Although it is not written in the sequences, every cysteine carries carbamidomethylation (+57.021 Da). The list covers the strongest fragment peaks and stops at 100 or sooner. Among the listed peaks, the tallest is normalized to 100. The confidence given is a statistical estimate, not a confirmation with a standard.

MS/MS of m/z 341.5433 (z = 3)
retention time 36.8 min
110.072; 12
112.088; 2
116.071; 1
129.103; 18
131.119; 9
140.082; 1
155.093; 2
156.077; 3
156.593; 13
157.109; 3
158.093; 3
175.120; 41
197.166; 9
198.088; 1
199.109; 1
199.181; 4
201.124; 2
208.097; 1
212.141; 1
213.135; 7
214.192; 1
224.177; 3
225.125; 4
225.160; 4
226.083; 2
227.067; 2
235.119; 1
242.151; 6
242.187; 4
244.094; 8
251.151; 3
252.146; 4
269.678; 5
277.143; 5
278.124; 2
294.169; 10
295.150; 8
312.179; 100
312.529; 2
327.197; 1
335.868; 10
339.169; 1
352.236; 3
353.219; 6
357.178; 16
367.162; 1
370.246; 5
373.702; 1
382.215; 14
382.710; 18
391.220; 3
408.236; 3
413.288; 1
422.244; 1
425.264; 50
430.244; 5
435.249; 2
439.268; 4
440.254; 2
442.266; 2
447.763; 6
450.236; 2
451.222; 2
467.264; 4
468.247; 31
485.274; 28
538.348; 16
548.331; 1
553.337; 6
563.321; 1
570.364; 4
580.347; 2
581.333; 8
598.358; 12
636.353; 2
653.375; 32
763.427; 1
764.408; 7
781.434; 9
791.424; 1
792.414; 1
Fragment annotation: y1 +R 175.120; y2 +H 312.179; y2++ 156.593; y3 +I 425.264; y3++ 213.135; y4 +L 538.348; y4++ 269.678; y5 +D 653.375; y6 +Q 781.434; y6++ 391.220; y7++ +L 447.763; b2 +KL 242.187; b3 +Q 370.246; b4 +D 485.274; b5 +L 598.358; y1-H2O 157.109; y1-NH3 158.093; y2-H2O 294.169; y2-NH3 295.150; y3-NH3 408.236; y5-NH3 636.353; y6-H2O 763.427; y6-NH3 764.408; y6-H2O++ 382.215; y6-NH3++ 382.710; b2-H2O 224.177; b2-NH3 225.160; b3-H2O 352.236; b3-NH3 353.219; b4-H2O 467.264; b4-NH3 468.247; b5-H2O 580.347; b5-NH3 581.333; a2 214.192; a5 570.364; precursor-NH3+++ 335.868; internal-LQ 242.151; internal-QD 244.094; internal-IH 251.151; internal-LQD 357.178; imm. H 110.072; imm. R-NH3 112.088
Best match: KLQDLIHR - 99%
Formula: C45H79N15O12 | Calculated mass: 1021.6033 Da | Species: Homo sapiens | Neutral mass: 1021.608 Da

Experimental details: The material is from Homo sapiens. The fragmentation method was HCD.